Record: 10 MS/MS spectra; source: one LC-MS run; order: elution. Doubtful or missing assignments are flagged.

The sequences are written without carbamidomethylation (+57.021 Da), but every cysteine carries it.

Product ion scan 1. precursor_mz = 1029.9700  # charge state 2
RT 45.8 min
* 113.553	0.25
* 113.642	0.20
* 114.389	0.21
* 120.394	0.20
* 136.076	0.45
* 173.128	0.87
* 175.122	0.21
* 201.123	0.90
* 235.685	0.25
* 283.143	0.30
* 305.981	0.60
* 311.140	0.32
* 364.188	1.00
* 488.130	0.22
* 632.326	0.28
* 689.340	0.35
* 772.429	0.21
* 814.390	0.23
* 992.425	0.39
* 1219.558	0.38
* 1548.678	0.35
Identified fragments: [(632.33, "y(5)+"), (689.34, "y(6)+ +G"), (992.43, "y(8)+ +CE(me)"), (1219.56, "y(10)+ +VQ"), (1548.68, "y(13)+ +AEE"), (201.12, "b(2)+ +TV"), (364.19, "b(3)+ +Y"), (814.39, "y(7)-H2O+"), (173.13, "a(2)+"), (283.14, "internal YF-CO"), (311.14, "internal YF"), (136.08, "imm. Y")]
Leading candidate: TVYFAEEVQCE(me)GNSFHK
Reliability: low

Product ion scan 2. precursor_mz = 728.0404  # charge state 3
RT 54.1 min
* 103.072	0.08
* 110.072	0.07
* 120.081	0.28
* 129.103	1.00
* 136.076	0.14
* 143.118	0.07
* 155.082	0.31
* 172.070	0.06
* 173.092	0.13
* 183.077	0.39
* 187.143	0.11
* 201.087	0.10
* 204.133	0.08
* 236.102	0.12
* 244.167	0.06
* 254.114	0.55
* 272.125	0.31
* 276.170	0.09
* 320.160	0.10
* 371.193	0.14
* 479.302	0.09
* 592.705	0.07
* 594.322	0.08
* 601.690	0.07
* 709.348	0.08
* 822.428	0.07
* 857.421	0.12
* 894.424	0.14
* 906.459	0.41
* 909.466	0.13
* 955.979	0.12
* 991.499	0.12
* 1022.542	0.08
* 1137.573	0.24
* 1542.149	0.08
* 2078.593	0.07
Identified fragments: [(204.13, "y(2)+ +GK"), (479.30, "y(4)+ +FK"), (594.32, "y(5)+ +D"), (709.35, "y(6)+ +D"), (822.43, "y(7)+ +L"), (909.47, "y(8)+ +S"), (1022.54, "y(9)+ +L"), (1137.57, "y(10)+ +D"), (906.46, "y(16)++"), (955.98, "y(17)++ +V"), (991.50, "y(18)++ +A"), (201.09, "b(2)+ +(ac)-GT"), (272.13, "b(3)+ +A"), (371.19, "b(4)+ +V"), (129.10, "y(1)-H2O+"), (183.08, "b(2)-H2O+"), (254.11, "b(3)-H2O+"), (173.09, "a(2)+"), (172.07, "internal NG"), (276.17, "internal FK"), (120.08, "imm. F")]
Leading candidate: (ac)-GTAVVNGEFKDLSLDDFKGK
Reliability: fairly high
Intensity explained: 74%
Bonds covered: 11 of 19
Protein match: Thioredoxin-dependent peroxide reductase, mitochondrial (PRDX3, P30048)
Taxon: Homo sapiens

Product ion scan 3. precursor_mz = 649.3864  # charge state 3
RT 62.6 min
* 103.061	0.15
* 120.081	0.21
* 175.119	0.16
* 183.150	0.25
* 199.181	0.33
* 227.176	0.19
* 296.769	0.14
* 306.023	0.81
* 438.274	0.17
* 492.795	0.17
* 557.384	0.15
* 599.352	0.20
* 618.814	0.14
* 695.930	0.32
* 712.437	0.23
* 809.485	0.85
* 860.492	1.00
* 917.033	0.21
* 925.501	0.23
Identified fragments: [(175.12, "y(1)+ +R"), (599.35, "y(5)+"), (712.44, "y(6)+ +I"), (809.49, "y(7)+ +P"), (695.93, "y(12)++"), (860.49, "y(15)++ +DVD"), (917.03, "y(16)++ +L"), (227.18, "b(2)+ +LL"), (199.18, "a(2)+")]
Leading candidate: LLDVDNRVVLPIE(me)APIR
Reliability: fairly high
Intensity explained: 59%
Bonds covered: 7 of 16
Protein match: Cytochrome c oxidase subunit 2 (MT-CO2, P00403)
Taxon: Homo sapiens

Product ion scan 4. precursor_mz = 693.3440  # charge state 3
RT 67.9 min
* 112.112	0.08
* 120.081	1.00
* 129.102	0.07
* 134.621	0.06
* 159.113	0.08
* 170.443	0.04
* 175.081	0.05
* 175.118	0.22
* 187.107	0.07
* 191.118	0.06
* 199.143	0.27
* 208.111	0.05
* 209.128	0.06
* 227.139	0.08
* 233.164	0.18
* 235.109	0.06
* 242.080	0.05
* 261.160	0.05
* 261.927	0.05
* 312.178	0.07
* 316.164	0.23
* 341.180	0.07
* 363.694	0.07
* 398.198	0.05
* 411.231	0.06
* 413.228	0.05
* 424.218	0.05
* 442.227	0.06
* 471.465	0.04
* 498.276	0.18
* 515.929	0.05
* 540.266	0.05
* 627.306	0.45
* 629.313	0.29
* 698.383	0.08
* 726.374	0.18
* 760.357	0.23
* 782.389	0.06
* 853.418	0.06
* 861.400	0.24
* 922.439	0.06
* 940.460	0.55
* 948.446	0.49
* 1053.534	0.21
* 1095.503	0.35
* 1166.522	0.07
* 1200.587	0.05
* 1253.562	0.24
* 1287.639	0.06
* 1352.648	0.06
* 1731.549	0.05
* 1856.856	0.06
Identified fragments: [(175.12, "y(1)+ +R"), (312.18, "y(2)+ +H"), (498.28, "y(4)+ +SV"), (629.31, "y(5)+ +M"), (760.36, "y(6)+ +M"), (861.40, "y(7)+ +T"), (948.45, "y(8)+ +S"), (1095.50, "y(9)+ +F"), (1166.52, "y(10)+ +A"), (1253.56, "y(11)+ +S"), (1352.65, "y(12)+ +V"), (227.14, "b(2)+ +(+26)-LS"), (341.18, "b(3)+ +N"), (442.23, "b(4)+ +T"), (627.31, "b(6)+ +QG"), (726.37, "b(7)+ +V"), (209.13, "b(2)-H2O+"), (424.22, "b(4)-H2O+"), (1200.59, "b(12)-NH3+"), (112.11, "a(1)+"), (199.14, "a(2)+"), (698.38, "a(7)+"), (159.11, "internal VS-CO"), (187.11, "internal VS"), (235.11, "internal FS"), (120.08, "imm. F")]
Leading candidate: (+26)-LSNTQGVVSAFSTMMSVHR
Reliability: fairly high
Intensity explained: 68%
Bonds covered: 15 of 18
Protein match: ATP synthase peripheral stalk subunit OSCP, mitochondrial (ATP5PO, P48047)
Taxon: Homo sapiens

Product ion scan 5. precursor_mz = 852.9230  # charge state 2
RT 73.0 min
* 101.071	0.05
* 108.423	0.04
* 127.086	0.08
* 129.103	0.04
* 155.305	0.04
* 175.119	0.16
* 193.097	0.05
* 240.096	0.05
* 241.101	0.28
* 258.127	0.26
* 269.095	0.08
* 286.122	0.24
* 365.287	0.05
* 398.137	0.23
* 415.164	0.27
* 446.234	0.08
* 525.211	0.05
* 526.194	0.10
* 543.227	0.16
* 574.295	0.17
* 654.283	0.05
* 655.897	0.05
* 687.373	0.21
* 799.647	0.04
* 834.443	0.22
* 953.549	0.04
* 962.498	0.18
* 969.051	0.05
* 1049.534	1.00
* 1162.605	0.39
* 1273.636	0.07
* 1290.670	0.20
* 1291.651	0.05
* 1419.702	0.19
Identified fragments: [(175.12, "y(1)+ +R"), (446.23, "y(4)+ +AAE"), (574.30, "y(5)+ +Q"), (687.37, "y(6)+ +L"), (834.44, "y(7)+ +F"), (962.50, "y(8)+ +Q"), (1049.53, "y(9)+ +S"), (1162.61, "y(10)+ +I"), (1290.67, "y(11)+ +Q"), (1419.70, "y(12)+ +E"), (286.12, "b(2)+ +(+26)-QM"), (415.16, "b(3)+ +E"), (543.23, "b(4)+ +Q"), (1273.64, "y(11)-NH3+"), (269.10, "b(2)-NH3+"), (398.14, "b(3)-NH3+"), (525.21, "b(4)-H2O+"), (526.19, "b(4)-NH3+"), (127.09, "a(1)+"), (258.13, "a(2)+"), (101.07, "imm. Q")]
Leading candidate: (+26)-QMEQISQFLQAAER
Reliability: low

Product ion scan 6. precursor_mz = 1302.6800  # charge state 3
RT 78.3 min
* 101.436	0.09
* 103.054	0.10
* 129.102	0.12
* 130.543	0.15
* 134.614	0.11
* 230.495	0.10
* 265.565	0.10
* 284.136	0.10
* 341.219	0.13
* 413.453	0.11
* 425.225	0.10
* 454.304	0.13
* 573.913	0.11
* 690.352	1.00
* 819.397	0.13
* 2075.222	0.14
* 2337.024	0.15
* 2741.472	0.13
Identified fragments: [(690.35, "y(7)+"), (819.40, "y(8)+ +E"), (341.22, "b(4)+"), (454.30, "b(5)+ +I"), (129.10, "a(2)+")]
Leading candidate: VGLAIKPGTSVEYLAPWANQIDMALVM(ox)TVEPGFGGQK at M+2
Reliability: very low
Close rivals: VGLAIKPGTSVEYLAPWANQIDM(ox)ALVMTVEPGFGGQK at M+2 (very low); VGLAIKPGTSVEYLAPW(ox)ANQIDMALVMTVEPGFGGQK at M+2 (very low)
Too few site-determining ions to place the modification firmly.

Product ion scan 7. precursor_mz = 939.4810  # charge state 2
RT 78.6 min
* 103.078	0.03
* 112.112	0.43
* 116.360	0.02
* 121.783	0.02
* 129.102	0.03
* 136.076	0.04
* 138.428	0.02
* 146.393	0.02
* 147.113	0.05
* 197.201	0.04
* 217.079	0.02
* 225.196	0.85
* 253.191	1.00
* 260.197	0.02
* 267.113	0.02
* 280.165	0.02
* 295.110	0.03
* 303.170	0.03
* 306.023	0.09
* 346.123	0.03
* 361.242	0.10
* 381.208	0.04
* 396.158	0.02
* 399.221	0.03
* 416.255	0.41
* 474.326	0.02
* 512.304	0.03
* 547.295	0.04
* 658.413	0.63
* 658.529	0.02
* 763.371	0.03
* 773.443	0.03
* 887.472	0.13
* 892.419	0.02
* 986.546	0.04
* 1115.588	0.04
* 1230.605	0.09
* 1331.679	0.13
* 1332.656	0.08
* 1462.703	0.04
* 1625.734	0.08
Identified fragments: [(147.11, "y(1)+ +K"), (260.20, "y(2)+ +I"), (361.24, "y(3)+ +T"), (474.33, "y(4)+ +L"), (658.41, "y(6)+ +PS"), (773.44, "y(7)+ +D"), (887.47, "y(8)+ +N"), (986.55, "y(9)+ +V"), (1115.59, "y(10)+ +E"), (1230.61, "y(11)+ +D"), (1331.68, "y(12)+ +T"), (1462.70, "y(13)+ +M"), (253.19, "b(2)+ +(+26)-IL"), (416.26, "b(3)+ +Y"), (547.30, "b(4)+ +M"), (763.37, "b(6)+ +TD"), (892.42, "b(7)+ +E"), (129.10, "y(1)-H2O+"), (112.11, "a(1)+"), (225.20, "a(2)+"), (295.11, "internal YM"), (346.12, "internal TDE"), (396.16, "internal YMT"), (399.22, "internal PSLT"), (512.30, "internal PSLTI"), (136.08, "imm. Y")]
Leading candidate: (+26)-ILYMTDEVNDPSLTIK
Reliability: fairly high
Intensity explained: 89%
Bonds covered: 13 of 15
Protein match: Cytochrome c oxidase subunit 2 (MT-CO2, P00403)
Taxon: Homo sapiens

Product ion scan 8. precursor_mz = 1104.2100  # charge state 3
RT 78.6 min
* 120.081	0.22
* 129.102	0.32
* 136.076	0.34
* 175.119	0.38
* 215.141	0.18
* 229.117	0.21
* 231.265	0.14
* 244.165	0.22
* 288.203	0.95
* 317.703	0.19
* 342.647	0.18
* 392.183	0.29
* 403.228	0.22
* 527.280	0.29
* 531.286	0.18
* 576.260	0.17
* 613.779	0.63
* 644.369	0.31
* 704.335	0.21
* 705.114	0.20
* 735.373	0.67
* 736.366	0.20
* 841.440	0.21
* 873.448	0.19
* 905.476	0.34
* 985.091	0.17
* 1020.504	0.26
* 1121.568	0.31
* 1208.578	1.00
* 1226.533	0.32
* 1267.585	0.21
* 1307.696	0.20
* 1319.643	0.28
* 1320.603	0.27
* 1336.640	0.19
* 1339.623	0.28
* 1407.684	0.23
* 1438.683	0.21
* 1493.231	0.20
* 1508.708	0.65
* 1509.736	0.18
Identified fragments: [(175.12, "y(1)+ +R"), (288.20, "y(2)+ +L"), (403.23, "y(3)+ +D"), (531.29, "y(4)+ +Q"), (644.37, "y(5)+ +L"), (873.45, "y(7)+ +ND"), (1020.50, "y(8)+ +F"), (1121.57, "y(9)+ +T"), (1208.58, "y(10)+ +S"), (1336.64, "y(11)+ +Q"), (1407.68, "y(12)+ +A"), (704.34, "y(12)++"), (1508.71, "y(13)+ +T"), (229.12, "b(2)+ +DL"), (392.18, "b(3)+ +Y"), (1226.53, "b(11)+"), (613.78, "b(11)++"), (1339.62, "b(12)+ +L"), (1438.68, "b(13)+ +V"), (1319.64, "y(11)-NH3+"), (1267.59, "b(23)-NH3++"), (120.08, "imm. F"), (136.08, "imm. Y")]
Leading candidate: DLYMKN(deam)GQGFALVYSITAQSTFNDLQDLR at M+1
Reliability: fairly high
Intensity explained: 65%
Bonds covered: 17 of 28

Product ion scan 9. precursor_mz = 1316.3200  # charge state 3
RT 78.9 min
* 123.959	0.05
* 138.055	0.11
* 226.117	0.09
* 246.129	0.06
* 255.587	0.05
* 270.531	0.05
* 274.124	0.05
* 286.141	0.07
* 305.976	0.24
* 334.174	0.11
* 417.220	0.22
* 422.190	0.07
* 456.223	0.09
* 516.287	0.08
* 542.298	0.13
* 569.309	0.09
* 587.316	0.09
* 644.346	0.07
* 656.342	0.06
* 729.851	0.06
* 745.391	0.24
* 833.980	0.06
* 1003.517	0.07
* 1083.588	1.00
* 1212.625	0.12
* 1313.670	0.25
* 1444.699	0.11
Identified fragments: [(417.22, "y(3)+ +NQR"), (516.29, "y(4)+ +V"), (644.35, "y(5)+ +Q"), (745.39, "y(6)+ +T"), (1083.59, "y(9)+ +PQI"), (542.30, "y(9)++"), (1212.63, "y(10)+ +E"), (1313.67, "y(11)+ +T"), (1444.70, "y(12)+ +M"), (587.32, "b(5)+"), (456.22, "b(4)-H2O+"), (569.31, "b(5)-H2O+"), (226.12, "internal PQ"), (274.12, "internal LC"), (334.17, "internal LYG")]
Leading candidate: SLCLLYSLYGISQNAGDFLQGSIMTEPQITQVNQR at M+2
Reliability: low
Close rivals: SLCLLYSLYGISQN(deam)AGDFLQGSIMTEPQITQVNQR at M+1 (very low); SLCLLYSLYGISQNAGDFLQ(deam)GSIMTEPQITQVNQR at M+1 (very low); SLCLLYSLYGISQ(deam)NAGDFLQGSIMTEPQITQVNQR at M+1 (very low)
A deamidated peptide is hard to tell from a heavier isotope of the unmodified one.
Protein match: Peroxisomal acyl-coenzyme A oxidase 1 (ACOX1, Q15067)
Taxon: Homo sapiens

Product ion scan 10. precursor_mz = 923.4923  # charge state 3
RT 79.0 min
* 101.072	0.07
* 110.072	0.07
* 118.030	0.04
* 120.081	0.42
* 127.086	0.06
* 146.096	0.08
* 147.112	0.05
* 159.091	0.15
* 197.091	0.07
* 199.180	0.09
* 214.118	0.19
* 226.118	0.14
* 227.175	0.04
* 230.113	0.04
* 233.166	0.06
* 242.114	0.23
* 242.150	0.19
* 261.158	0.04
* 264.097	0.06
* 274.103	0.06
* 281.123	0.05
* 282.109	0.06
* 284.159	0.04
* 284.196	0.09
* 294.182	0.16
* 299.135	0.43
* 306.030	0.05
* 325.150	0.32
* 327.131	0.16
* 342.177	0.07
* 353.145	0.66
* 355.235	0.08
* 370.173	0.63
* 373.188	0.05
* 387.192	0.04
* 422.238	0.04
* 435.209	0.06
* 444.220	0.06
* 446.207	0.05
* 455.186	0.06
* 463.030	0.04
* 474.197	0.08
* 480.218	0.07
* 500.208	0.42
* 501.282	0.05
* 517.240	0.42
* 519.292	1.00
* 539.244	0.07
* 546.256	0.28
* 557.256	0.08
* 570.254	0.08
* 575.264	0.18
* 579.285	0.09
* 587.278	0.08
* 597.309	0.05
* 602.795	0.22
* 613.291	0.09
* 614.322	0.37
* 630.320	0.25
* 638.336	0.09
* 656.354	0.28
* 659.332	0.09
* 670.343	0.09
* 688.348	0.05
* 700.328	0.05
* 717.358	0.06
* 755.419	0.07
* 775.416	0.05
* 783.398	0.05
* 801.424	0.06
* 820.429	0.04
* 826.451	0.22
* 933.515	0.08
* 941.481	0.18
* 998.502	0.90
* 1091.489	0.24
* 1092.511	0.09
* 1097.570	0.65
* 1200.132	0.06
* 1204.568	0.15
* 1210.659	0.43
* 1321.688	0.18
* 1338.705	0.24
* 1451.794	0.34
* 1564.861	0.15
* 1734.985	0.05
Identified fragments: [(147.11, "y(1)+ +K"), (294.18, "y(2)+ +F"), (422.24, "y(3)+ +Q"), (519.29, "y(4)+ +P"), (656.35, "y(5)+ +H"), (755.42, "y(6)+ +V"), (826.45, "y(7)+ +A"), (941.48, "y(8)+ +D"), (998.50, "y(9)+ +G"), (1097.57, "y(10)+ +V"), (1210.66, "y(11)+ +L"), (1338.71, "y(12)+ +Q"), (1451.79, "y(13)+ +L"), (1564.86, "y(14)+ +I"), (1734.99, "y(16)+ +GL"), (1200.13, "y(22)++"), (242.11, "b(2)+ +(+26)-QS"), (299.14, "b(3)+ +G"), (370.17, "b(4)+ +A"), (517.24, "b(5)+ +F"), (630.32, "b(6)+ +L"), (717.36, "b(7)+ +S"), (1091.49, "b(11)+"), (1204.57, "b(12)+ +L"), (501.28, "y(4)-H2O+"), (597.31, "y(11)-NH3++"), (1321.69, "y(12)-NH3+"), (281.12, "b(3)-H2O+"), (282.11, "b(3)-NH3+"), (353.15, "b(4)-NH3+"), (500.21, "b(5)-NH3+"), (613.29, "b(6)-NH3+"), (700.33, "b(7)-NH3+"), (127.09, "a(1)+"), (214.12, "a(2)+"), (342.18, "a(4)+"), (199.18, "internal LI-CO"), (226.12, "internal PQ"), (227.18, "internal LI"), (233.17, "internal FL-CO"), (242.15, "internal LQ"), (261.16, "internal FL"), (274.10, "internal SEG"), (284.20, "internal GLI"), (355.24, "internal ILQ"), (373.19, "internal PQF"), (101.07, "imm. Q"), (110.07, "imm. H"), (120.08, "imm. F")]
Leading candidate: (+26)-QSGAFLSTSEGLILQLVGDAVHPQFK
Reliability: fairly high
Intensity explained: 75%
Bonds covered: 22 of 25
Protein match: Isochorismatase domain-containing protein 2 (ISOC2, Q96AB3)
Taxon: Homo sapiens

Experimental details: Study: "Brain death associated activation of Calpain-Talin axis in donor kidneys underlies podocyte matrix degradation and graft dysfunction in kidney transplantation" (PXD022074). Sample species: Homo sapiens. Proteins were digested with trypsin. Acquisition instrument: Q Exactive HF.